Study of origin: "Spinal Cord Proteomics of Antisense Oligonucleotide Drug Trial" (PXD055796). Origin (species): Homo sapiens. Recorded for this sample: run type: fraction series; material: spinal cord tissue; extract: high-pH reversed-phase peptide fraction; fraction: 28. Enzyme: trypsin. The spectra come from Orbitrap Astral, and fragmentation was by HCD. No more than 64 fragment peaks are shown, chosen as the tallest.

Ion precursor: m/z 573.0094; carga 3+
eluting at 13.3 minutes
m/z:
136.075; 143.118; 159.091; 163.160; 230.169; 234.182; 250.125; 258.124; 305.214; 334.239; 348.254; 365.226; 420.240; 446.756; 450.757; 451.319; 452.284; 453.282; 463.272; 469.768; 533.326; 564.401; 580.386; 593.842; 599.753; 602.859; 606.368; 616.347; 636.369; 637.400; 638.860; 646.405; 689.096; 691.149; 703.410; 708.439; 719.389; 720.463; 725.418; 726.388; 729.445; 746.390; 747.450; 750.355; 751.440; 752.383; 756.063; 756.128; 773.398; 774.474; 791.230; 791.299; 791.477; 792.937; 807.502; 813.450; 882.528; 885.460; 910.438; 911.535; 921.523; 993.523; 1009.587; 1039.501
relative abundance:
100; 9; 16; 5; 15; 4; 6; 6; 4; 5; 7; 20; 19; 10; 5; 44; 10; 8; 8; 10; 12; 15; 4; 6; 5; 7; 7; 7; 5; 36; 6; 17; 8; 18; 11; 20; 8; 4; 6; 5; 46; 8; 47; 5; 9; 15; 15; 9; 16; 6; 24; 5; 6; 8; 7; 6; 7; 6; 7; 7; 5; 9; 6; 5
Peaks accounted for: 451.319 = y1 +K[TMTpro], 637.400 = y2 +W, 708.439 = y3 +A, 807.502 = y4 +V, 420.240 = b1 +[TMTpro]-D, 533.326 = b2 +I, 646.405 = b3 +L, 747.450 = b4 +T, 1009.587 = b6 +YV, 729.445 = b4-H2O, 258.124 = int AW, 136.075 = imm(Y), 159.091 = imm(W), 305.214 = cleaved tag
Candidate sequences:
  [TMTpro]-DILTYVAWK[TMTpro] (confidence 99%)
PTMs: a TMTpro tag on the N-terminus and a TMTpro tag on K9; Precursor error: -2.5 ppm; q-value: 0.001; Neutral mass: 1716.006 Da